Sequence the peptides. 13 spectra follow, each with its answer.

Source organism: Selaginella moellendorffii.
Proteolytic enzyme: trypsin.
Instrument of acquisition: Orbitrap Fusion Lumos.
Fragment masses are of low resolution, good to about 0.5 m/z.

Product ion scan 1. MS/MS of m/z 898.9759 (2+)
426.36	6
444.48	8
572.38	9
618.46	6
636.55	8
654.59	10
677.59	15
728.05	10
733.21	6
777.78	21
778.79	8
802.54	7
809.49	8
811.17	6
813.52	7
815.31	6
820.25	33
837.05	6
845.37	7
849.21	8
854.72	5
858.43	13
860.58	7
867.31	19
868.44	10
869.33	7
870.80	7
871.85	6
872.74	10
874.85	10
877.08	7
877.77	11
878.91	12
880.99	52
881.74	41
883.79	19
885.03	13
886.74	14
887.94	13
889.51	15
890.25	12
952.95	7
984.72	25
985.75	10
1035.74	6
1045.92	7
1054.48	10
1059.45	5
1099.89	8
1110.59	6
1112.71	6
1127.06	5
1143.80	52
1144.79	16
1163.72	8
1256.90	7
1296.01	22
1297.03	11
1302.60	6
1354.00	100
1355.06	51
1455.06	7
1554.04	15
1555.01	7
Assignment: TGPSTPLPDM(ox)VTIQVPK
Confidence: confident
PTMs: oxidation on M10 | Molecular formula: C79H133N19O26S | Monoisotopic mass: 1795.9390 Da | Bond coverage: 7 of 16
Fragment ions:
426.36 → b5-H2O
444.48 → b5
572.38 → y10²⁺
636.55 → b7-H2O
654.59 → b7
677.59 → y12²⁺
728.05 → y13²⁺
820.25 → y15²⁺
890.25 → p-H2O²⁺
1112.71 → b11
1143.80 → y10
1144.79 → y10 isotope
1256.90 → y11
1354.00 → y12
1355.06 → y12 isotope
1554.04 → b15
1555.01 → b15 isotope

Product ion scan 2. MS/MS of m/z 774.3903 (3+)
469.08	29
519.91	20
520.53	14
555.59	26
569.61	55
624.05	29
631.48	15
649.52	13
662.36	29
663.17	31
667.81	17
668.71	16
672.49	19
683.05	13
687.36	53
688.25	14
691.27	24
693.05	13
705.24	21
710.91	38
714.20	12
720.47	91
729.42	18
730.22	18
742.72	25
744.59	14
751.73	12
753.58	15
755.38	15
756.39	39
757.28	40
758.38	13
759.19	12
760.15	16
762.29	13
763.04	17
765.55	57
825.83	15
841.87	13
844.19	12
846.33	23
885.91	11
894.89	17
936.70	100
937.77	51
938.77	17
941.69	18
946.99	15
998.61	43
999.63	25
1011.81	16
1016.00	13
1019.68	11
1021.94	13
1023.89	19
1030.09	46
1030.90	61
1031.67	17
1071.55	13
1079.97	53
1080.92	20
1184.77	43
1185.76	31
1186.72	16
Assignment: HFHIHPVLGVWGYFPEEEK
Confidence: fairly confident
PTMs: none | Molecular formula: C113H153N27O27 | Monoisotopic mass: 2320.1429 Da | Bond coverage: 7 of 18 | Protein: long-chain-alcohol oxidase (SELMODRAFT_138935, D8TGC3)
Fragment ions:
519.91 → b9²⁺
569.61 → b10²⁺
631.48 → y5
672.49 → b5
691.27 → b12²⁺
846.33 → b14²⁺
998.61 → y8
999.63 → y8 isotope
1023.89 → b17²⁺
1184.77 → y9
1185.76 → y9 isotope

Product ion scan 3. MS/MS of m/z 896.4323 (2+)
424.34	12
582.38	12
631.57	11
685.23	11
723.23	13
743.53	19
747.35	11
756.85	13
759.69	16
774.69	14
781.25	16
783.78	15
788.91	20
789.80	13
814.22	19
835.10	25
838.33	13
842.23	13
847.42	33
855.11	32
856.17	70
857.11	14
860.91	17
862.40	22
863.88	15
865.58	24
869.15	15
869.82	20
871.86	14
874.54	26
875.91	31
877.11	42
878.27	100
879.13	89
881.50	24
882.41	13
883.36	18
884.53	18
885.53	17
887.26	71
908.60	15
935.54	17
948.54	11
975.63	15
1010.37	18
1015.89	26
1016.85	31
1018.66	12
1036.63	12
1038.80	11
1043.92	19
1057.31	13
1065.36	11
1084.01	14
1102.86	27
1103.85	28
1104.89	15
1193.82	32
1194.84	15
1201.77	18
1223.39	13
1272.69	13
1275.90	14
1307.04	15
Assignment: QQDNIM(ox)ATDNAVSALGK
Confidence: fairly confident
PTMs: oxidation on M6 | Molecular formula: C72H122N22O29S | Monoisotopic mass: 1790.8469 Da | Bond coverage: 3 of 16
Fragment ions:
582.38 → b5-NH3
874.54 → y9
887.26 → p-H2O²⁺
975.63 → y10
1193.82 → y12
1194.84 → y12 isotope

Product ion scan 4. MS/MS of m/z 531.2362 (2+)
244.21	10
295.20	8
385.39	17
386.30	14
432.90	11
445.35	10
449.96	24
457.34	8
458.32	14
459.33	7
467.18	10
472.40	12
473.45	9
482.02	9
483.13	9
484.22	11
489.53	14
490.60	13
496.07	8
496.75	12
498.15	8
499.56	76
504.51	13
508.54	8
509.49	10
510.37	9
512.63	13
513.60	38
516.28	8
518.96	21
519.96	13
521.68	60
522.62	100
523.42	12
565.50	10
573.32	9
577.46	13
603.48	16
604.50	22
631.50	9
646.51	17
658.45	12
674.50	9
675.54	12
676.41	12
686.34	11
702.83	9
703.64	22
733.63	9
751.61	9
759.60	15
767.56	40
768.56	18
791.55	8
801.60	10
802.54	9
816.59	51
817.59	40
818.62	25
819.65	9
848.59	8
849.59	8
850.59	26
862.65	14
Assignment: M(ox)M(ox)YDIQTK
Confidence: confident
PTMs: oxidation on M1 and oxidation on M2 | Molecular formula: C44H72N10O16S2 | Monoisotopic mass: 1060.4569 Da | Bond coverage: 4 of 7 | Protein: Large ribosomal subunit protein uL23 N-terminal domain-containing protein (SELMODRAFT_271663, D8SKB2)
Fragment ions:
295.20 → b2
458.32 → b3
489.53 → y4
522.62 → p-H2O²⁺
573.32 → b4
604.50 → y5
686.34 → b5
767.56 → y6
768.56 → y6 isotope

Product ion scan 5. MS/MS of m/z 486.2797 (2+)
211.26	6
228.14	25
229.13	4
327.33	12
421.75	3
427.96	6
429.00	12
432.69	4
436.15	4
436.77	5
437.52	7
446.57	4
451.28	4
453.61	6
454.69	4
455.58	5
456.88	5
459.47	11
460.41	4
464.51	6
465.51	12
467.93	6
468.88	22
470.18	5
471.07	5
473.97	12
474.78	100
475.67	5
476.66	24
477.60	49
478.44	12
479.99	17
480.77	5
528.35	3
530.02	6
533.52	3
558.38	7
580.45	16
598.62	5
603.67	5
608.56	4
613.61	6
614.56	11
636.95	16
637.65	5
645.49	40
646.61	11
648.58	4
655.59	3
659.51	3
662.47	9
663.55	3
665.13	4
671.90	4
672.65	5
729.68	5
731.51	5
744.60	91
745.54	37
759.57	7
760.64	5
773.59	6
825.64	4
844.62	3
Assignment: VQVSPNVTK
Confidence: fairly confident
PTMs: none | Molecular formula: C42H74N12O14 | Monoisotopic mass: 970.5447 Da | Bond coverage: 4 of 8
Fragment ions:
211.26 → b2-NH3
228.14 → b2
327.33 → b3
477.60 → p-H2O²⁺
558.38 → y5
645.49 → y6
646.61 → y6 isotope
744.60 → y7
745.54 → y7 isotope
825.64 → b8

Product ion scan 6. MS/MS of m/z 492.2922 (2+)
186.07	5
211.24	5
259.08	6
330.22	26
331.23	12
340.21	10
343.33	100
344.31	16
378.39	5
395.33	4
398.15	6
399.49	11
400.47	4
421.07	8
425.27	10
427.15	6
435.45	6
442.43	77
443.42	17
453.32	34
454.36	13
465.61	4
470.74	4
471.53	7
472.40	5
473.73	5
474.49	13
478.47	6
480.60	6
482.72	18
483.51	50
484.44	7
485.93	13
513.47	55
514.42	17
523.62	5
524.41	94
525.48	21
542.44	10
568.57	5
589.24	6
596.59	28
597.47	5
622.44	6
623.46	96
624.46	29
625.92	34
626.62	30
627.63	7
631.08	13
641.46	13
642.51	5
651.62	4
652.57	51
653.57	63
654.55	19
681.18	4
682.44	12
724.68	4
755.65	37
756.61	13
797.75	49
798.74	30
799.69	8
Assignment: EVELAVPVK
Confidence: confident
PTMs: none | Molecular formula: C45H78N10O14 | Monoisotopic mass: 982.5699 Da | Bond coverage: 5 of 8
Fragment ions:
211.24 → b2-H2O
330.22 → a3
340.21 → b3-H2O
343.33 → y3
378.39 → y7²⁺
442.43 → y4
443.42 → y4 isotope
453.32 → b4-H2O
454.36 → b4-H2O isotope
483.51 → p-H2O²⁺
513.47 → y5
514.42 → y5 isotope
524.41 → b5-H2O
525.48 → b5-H2O isotope
542.44 → b5
623.46 → b6-H2O
624.46 → b6-H2O isotope
626.62 → y6
627.63 → y6 isotope
641.46 → b6
642.51 → b6 isotope
755.65 → y7
756.61 → y7 isotope

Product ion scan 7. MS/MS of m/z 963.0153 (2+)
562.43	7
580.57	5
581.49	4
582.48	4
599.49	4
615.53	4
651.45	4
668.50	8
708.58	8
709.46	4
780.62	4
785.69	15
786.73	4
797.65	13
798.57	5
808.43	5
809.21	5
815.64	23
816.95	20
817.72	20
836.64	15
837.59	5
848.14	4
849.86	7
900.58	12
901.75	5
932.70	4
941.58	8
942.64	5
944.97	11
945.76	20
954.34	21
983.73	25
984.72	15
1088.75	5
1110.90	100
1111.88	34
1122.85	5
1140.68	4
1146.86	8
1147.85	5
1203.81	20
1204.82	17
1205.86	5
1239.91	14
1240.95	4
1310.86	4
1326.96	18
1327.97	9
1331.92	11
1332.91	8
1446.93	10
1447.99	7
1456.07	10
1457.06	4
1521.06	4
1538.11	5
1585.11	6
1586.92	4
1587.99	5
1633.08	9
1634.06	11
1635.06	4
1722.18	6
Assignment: QVLEESEPIDGLQVALGK
Confidence: confident
PTMs: none | Molecular formula: C84H141N21O30 | Monoisotopic mass: 1924.0153 Da | Bond coverage: 11 of 17
Fragment ions:
582.48 → b5-NH3
599.49 → b5
615.53 → y6
668.50 → b6-H2O
785.69 → y8
786.73 → y8 isotope
797.65 → b7-H2O
815.64 → b7
849.86 → y16²⁺
900.58 → y9
901.75 → y9 isotope
954.34 → p-H2O²⁺
1110.90 → y11
1111.88 → y11 isotope
1122.85 → b10-H2O
1140.68 → b10
1239.91 → y12
1240.95 → y12 isotope
1310.86 → b12
1326.96 → y13
1327.97 → y13 isotope
1456.07 → y14
1457.06 → y14 isotope
1521.06 → b14-NH3
1538.11 → b14
1585.11 → y15
1722.18 → b16

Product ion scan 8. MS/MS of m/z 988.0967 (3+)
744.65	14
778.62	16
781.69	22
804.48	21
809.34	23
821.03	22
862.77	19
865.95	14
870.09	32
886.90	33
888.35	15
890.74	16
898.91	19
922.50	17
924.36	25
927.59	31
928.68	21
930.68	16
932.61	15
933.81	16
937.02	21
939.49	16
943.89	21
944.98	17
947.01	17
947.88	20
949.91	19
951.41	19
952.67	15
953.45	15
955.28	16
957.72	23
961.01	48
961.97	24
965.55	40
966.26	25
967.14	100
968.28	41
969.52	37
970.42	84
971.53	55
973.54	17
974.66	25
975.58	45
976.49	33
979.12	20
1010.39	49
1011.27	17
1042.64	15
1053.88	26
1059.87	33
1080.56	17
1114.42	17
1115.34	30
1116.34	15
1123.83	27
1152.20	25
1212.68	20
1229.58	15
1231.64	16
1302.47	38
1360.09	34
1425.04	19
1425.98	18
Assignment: M(ox)PDDELQVGDDAVHGEEAYALWGDGEK
Confidence: confident
PTMs: oxidation on M1 | Molecular formula: C126H184N32O49S | Monoisotopic mass: 2961.2611 Da | Bond coverage: 8 of 26 | Protein: Ammonium transporter (SELMODRAFT_150679, D8RR82)
Fragment ions:
804.48 → y7
927.59 → b17²⁺
1010.39 → y19²⁺
1059.87 → y20²⁺
1123.83 → y21²⁺
1229.58 → b22²⁺
1231.64 → b11
1302.47 → b12 or y24²⁺
1360.09 → y25²⁺

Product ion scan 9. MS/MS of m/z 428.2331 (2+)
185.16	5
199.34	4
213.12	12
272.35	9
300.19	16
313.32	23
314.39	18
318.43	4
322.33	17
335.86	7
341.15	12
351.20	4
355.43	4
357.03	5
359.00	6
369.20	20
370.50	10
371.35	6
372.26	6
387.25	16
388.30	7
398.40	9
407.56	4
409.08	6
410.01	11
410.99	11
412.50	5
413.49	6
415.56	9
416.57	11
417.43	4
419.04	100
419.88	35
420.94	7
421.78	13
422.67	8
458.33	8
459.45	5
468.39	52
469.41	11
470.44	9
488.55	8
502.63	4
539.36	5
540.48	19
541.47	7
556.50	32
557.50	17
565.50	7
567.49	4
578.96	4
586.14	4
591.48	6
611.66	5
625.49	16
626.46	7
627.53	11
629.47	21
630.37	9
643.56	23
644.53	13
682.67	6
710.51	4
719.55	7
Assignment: DPSPAALGK
Confidence: fairly confident
PTMs: none | Molecular formula: C37H62N10O13 | Monoisotopic mass: 854.4498 Da | Bond coverage: 3 of 8
Fragment ions:
185.16 → a2
213.12 → b2
272.35 → a3
300.19 → b3
322.33 → y7²⁺
419.04 → p-H2O²⁺
468.39 → b5
469.41 → b5 isotope
556.50 → y6
625.49 → y7-H2O
643.56 → y7
644.53 → y7 isotope

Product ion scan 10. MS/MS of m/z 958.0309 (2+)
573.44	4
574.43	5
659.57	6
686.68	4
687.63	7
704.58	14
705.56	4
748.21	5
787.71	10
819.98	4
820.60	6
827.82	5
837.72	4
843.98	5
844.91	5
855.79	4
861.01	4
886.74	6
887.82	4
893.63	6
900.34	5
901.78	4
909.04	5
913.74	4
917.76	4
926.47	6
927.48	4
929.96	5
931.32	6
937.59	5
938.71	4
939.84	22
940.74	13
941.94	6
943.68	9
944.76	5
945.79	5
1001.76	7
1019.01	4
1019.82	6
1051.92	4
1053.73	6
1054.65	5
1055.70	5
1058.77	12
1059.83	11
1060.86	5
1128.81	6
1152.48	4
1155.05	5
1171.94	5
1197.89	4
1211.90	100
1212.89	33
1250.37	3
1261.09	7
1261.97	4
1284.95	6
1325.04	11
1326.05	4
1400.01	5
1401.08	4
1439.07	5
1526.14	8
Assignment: IYISNLPLDVQIEELR
Confidence: confident
PTMs: none | Molecular formula: C87H143N21O27 | Monoisotopic mass: 1914.0462 Da | Bond coverage: 7 of 15 | Protein: RRM domain-containing protein (SELMODRAFT_405186, D8QWI3)
Fragment ions:
573.44 → b5-H2O
574.43 → b5-NH3
659.57 → y5
686.68 → b6-H2O
687.63 → b6-NH3
704.58 → b6
705.56 → b6 isotope
787.71 → y6
886.74 → y7
1128.81 → b10
1211.90 → y10
1212.89 → y10 isotope
1325.04 → y11
1326.05 → y11 isotope
1439.07 → y12
1526.14 → y13

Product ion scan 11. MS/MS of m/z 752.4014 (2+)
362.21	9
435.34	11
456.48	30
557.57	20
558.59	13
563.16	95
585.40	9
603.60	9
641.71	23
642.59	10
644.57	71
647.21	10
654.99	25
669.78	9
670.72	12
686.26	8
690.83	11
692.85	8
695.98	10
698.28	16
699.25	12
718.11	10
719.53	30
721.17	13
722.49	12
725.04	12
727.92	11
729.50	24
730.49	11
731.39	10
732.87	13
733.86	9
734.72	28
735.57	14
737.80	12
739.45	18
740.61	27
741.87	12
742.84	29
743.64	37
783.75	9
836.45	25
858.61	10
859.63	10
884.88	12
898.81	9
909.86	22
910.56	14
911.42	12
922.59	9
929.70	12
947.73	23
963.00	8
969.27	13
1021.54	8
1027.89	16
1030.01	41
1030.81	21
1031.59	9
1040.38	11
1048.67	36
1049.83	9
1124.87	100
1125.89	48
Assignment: DTYPEDLLTPVLK
Confidence: confident
PTMs: none | Molecular formula: C69H110N14O23 | Monoisotopic mass: 1502.7868 Da | Bond coverage: 8 of 12
Fragment ions:
456.48 → y4
557.57 → y5
563.16 → y10²⁺
644.57 → y11²⁺
670.72 → y6
743.64 → p-H2O²⁺
783.75 → y7
898.81 → y8
929.70 → b8-H2O
1027.89 → y9
1048.67 → b9
1049.83 → b9 isotope
1124.87 → y10
1125.89 → y10 isotope

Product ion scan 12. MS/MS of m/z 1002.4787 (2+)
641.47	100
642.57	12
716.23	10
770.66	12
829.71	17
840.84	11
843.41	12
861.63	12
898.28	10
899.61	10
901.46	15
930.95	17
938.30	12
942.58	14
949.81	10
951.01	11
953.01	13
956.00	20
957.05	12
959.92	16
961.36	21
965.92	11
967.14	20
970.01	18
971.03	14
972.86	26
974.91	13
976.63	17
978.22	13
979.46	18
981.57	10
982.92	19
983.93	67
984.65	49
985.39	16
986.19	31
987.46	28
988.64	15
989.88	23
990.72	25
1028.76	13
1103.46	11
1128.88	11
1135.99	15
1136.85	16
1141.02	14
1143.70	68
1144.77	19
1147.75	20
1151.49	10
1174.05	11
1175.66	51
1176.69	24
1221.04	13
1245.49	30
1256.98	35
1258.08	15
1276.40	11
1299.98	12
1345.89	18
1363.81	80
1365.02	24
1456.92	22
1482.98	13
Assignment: M(ox)LTGESLLDEEEPPAASAK
Confidence: fairly confident
PTMs: oxidation on M1 | Molecular formula: C84H138N20O34S | Monoisotopic mass: 2002.9405 Da | Bond coverage: 7 of 18
Fragment ions:
641.47 → y7
642.57 → y7 isotope
770.66 → y8
861.63 → b8
899.61 → y9
976.63 → b9
1028.76 → y10
1143.70 → y11
1144.77 → y11 isotope
1256.98 → y12
1258.08 → y12 isotope
1363.81 → b12
1456.92 → y14

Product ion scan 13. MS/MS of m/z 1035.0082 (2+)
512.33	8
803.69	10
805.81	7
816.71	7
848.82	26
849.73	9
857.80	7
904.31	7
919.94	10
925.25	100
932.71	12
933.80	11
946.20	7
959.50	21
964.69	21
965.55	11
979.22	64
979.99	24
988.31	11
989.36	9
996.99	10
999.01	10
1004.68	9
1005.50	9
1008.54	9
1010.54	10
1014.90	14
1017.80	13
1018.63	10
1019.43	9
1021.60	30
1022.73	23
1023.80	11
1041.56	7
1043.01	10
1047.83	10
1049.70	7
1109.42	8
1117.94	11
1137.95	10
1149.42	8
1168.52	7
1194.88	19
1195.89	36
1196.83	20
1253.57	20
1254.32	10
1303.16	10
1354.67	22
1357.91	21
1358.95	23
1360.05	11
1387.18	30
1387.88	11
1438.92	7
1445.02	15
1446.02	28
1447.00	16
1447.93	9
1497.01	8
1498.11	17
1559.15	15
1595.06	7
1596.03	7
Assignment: IPDGELSYFDESGAIQSIK
Confidence: fairly confident
PTMs: none | Molecular formula: C92H141N21O33 | Monoisotopic mass: 2068.0001 Da | Bond coverage: 8 of 18 | Protein: Glutaredoxin-dependent peroxiredoxin (SELMODRAFT_28066, D8R098)
Fragment ions:
512.33 → b5
803.69 → y8
857.80 → b8-H2O
932.71 → y9
1004.68 → b9-H2O
1047.83 → y10
1194.88 → y11
1357.91 → y12
1445.02 → y13
1595.06 → b15
1596.03 → b15 isotope